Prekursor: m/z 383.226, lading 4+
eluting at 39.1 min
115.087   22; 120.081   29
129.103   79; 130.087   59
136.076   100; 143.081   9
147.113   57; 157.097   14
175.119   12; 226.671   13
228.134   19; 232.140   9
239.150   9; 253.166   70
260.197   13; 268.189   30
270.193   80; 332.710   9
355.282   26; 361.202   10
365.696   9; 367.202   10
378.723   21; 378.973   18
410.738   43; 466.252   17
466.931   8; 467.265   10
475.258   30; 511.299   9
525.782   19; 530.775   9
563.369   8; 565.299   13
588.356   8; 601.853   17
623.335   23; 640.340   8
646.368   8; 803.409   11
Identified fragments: 129.103: y1-18, 130.087: y1-17, 136.076: Y immonium, 147.113: y1, 253.166: b2-17, 270.193: b2, 355.282: a3, 361.202: y6^2, 367.202: y3, 378.723: parent-18^4, 378.973: parent-17^4, 410.738: y7^2, 466.252: y8-18^2, 475.258: y8^2, 525.782: y9^2, 563.369: b5-18, 565.299: y5, 601.853: b11-18^2
Candidate: LRLPTEVRPTGYK
Reliability: 99%
Modified residues: none; Molecular formula: C69H116N20O19; Matched intensity: 70%; Bonds covered: 8 of 12; From protein: Aminopeptidase (MXAN_7158, Q1CWF2); Measured neutral mass: 1528.875 Da; Order not fixed by the main ion series: L1-R2, L3-P4, P9-T10, G11-Y12

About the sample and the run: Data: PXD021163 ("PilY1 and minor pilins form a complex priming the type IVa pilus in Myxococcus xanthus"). The specimen is from Myxococcus xanthus DK 1622. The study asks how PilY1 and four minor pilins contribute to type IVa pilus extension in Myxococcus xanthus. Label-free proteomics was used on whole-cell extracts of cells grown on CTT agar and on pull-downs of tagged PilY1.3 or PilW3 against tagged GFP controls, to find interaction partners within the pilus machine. Conditions of this sample: strain: DK1622 derivative. Protein cleavage by trypsin. The experiment used Q Exactive as its mass spectrometer.